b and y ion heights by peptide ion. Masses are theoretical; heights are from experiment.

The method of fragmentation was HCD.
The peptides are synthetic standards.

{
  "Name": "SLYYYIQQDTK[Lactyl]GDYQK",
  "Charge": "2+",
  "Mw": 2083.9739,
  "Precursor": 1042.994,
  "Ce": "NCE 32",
  "mzs": [364.187, 610.283, 201.123, 527.250, 1026.474, 1282.591, 1395.675, 1154.532, 911.447, 690.313, 147.113, 438.235, 810.399, 1558.738, 275.171, 931.456, 553.262, 803.397, 641.799, 1059.515, 766.867, 1275.589, 779.873, 1721.802, 861.404, 577.770, 513.741],
  "intensities": [100, 49, 47, 45, 40, 31, 28, 27, 25, 24, 22, 20, 18, 16, 15, 9, 8, 8, 7, 3, 2, 2, 1, 1, 1, 1, 1],
  "assignment": ["b3", "y5", "b2", "b4", "y8", "y10", "y11", "y9", "y7", "b5", "y1", "y3", "y6", "y12", "y2", "b7", "y4", "b6", "y10 2+", "b8", "b12 2+", "b10", "y12 2+", "y13", "y13 2+", "y9 2+", "y8 2+"]
}

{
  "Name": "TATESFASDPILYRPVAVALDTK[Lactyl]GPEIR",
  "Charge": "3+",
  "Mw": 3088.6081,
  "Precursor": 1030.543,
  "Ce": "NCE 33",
  "mzs": [1090.625, 1227.174, 1344.224, 1191.655, 872.484, 1300.708, 173.092, 1148.139, 288.203, 175.119, 1537.858, 929.015, 847.483, 985.557, 571.320, 1408.745, 1171.632, 987.511, 274.140, 1459.269, 1100.595, 403.182, 1270.700, 771.436, 637.283, 586.320, 514.298, 490.214, 708.320],
  "intensities": [100, 31, 24, 23, 21, 17, 15, 13, 9, 8, 8, 7, 6, 6, 6, 6, 6, 5, 5, 4, 4, 2, 2, 2, 2, 1, 1, 1, 1],
  "assignment": ["y19 2+", "y22 2+", "y24 2+", "y21 2+", "y7", "y23 2+", "b2", "y20 2+", "y2", "y1", "y14", "y16 2+", "y15 2+", "y17 2+", "y5", "y25 2+", "y10", "y8", "b3", "y26 2+", "y9", "b4", "y11", "y6", "b6", "y10 2+", "y4", "b5", "b7"]
}

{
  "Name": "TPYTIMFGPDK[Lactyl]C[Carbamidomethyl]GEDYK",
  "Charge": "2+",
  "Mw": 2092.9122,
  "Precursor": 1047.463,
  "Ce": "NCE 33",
  "mzs": [362.171, 463.219, 1240.515, 310.176, 611.267, 199.108, 576.303, 147.113, 425.203, 707.343, 554.246, 854.412, 911.433, 1123.513, 759.816],
  "intensities": [100, 99, 81, 49, 49, 48, 30, 24, 19, 16, 13, 5, 4, 3, 2],
  "assignment": ["b3", "b4", "y10", "y2", "y5", "b2", "b5", "y1", "y3", "b6", "y4", "b7", "b8", "b10", "y12 2+"]
}